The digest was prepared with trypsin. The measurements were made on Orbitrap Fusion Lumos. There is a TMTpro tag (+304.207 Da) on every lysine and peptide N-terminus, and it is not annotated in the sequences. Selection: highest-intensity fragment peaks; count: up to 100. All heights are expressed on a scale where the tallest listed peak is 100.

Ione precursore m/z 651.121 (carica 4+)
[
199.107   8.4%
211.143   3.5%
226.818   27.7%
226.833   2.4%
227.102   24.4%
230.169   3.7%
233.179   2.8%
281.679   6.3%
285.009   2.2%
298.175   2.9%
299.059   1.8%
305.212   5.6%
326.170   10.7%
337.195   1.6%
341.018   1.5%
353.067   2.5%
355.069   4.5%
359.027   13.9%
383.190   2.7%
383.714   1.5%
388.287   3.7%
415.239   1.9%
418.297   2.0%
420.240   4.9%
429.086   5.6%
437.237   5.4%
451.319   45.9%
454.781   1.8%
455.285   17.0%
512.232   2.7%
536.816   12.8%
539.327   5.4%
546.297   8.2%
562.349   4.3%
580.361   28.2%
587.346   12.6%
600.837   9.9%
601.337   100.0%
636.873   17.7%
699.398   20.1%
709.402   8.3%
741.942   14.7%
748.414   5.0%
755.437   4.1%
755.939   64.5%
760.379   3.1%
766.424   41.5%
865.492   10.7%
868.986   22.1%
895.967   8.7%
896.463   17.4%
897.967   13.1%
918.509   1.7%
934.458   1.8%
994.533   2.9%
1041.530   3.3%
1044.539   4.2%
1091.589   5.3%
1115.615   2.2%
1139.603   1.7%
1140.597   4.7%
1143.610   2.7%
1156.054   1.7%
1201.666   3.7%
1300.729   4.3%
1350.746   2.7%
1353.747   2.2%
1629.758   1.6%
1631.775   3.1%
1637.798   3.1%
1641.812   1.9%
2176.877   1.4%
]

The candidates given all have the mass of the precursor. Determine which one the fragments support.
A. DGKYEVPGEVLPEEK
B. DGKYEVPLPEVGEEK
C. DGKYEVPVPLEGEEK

Option: B; peptide: DGKYEVPLPEVGEEK.

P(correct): 99%
Annotation: 451.32 y1; 580.36 y2; 709.40 y3; 766.42 y4; 383.71 y4 2+; 865.49 y5; 994.53 y6; 1091.59 y7; 546.30 y7 2+; 420.24 b1; 455.29 b3 2+; 536.82 b4 2+; 1201.67 b5; 601.34 b5 2+; 1300.73 b6; 699.40 b7 2+; 755.94 b8 2+; 868.99 b10 2+; 562.35 y2-H2O; 281.68 y2-H2O 2+; 748.41 y4-H2O; 199.11 internal PE-CO; 211.14 internal PL; 227.10 internal PE; 326.17 internal EVP; 383.19 internal PEVG; 437.24 internal PLPE; 512.23 internal PEVGE; 305.21 cleaved tag